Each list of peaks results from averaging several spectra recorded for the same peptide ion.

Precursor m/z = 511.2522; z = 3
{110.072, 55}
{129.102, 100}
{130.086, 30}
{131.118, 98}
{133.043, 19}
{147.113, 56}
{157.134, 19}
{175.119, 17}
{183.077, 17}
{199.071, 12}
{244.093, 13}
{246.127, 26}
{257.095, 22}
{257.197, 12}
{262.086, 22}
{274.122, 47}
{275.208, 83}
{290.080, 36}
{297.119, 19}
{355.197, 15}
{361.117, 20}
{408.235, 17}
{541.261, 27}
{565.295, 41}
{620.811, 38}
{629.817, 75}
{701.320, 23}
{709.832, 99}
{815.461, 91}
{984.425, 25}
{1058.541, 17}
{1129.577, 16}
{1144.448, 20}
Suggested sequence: LC[+57.0215]EANEPEKADKK (confidence 0.99)
Modified residues: carbamidomethylation on C2 | Theoretical neutral mass: 1530.7348 Da | Share of listed intensity explained: 75% | From protein: Uncharacterized protein YebO (yebO, P64499) | Location: 63-75 | Order not fixed by the main ion series: N5-E6, P7-D11
Ion assignments: 147.11 = y1, 275.21 = y2, 815.46 = y7, 408.24 = y7(2+), 1058.54 = y9, 1129.58 = y10, 565.30 = y10(2+), 629.82 = y11(2+), 709.83 = y12(2+), 274.12 = b2, 129.10 = y1-H2O, 130.09 = y1-NH3, 257.20 = y2-H2O, 620.81 = y11-H2O(2+), 701.32 = y12-NH3(2+), 246.13 = a2, 244.09 = int(NE), 262.09 = int(C[+57.0215]E-CO), 290.08 = int(C[+57.0215]E), 355.20 = int(PEK), 361.12 = int(C[+57.0215]EA), 541.26 = int(PEKAD), 133.04 = imm(C(cam))

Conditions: Sampled organism(s): Escherichia coli. Dissociation method: HCD.